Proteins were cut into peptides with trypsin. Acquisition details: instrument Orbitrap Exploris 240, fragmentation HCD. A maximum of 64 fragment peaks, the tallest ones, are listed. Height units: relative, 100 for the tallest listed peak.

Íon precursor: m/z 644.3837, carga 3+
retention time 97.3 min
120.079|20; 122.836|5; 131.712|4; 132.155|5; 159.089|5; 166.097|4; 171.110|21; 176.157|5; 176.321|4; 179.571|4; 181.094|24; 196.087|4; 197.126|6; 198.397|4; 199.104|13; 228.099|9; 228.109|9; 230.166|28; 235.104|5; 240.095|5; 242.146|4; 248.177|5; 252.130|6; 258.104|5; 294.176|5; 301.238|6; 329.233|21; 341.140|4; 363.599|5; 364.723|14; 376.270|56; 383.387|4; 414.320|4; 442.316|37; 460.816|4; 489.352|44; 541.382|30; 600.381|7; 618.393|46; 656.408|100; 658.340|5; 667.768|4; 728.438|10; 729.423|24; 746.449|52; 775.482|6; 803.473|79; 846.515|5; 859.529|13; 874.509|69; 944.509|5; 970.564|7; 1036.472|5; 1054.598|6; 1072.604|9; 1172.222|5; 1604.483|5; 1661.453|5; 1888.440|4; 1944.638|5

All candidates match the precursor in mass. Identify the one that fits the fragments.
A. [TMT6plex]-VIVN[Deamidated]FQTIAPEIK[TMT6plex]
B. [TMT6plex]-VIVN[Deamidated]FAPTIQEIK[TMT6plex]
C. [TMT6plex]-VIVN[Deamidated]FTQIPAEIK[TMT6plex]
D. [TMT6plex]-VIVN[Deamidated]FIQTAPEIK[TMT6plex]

B fits best. Matched b and y ion counts: 8 for A, 12 for B, 8 for C and 8 for D.

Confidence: high
Peak identities: imm. F (120.079), internal PT-CO (171.110), internal PT-H2O (181.094), internal PT (199.104), tag ion (230.166), internal QE-H2O (240.095), internal IQ (242.146), internal QE (258.104), a1 (301.238), b1 (329.233), y4-H2O++ (364.723), y1 (376.270), a2 (414.320), b2 (442.316), y2 (489.352), b3 (541.382), y3-H2O (600.381), y3 (618.393), b4 (656.408), y4-H2O (728.438), y4-NH3 (729.423), y4 (746.449), a5 (775.482), b5 (803.473), a6 (846.515), y5 (859.529), b6 (874.509), b8-H2O (1054.598), b8 (1072.604)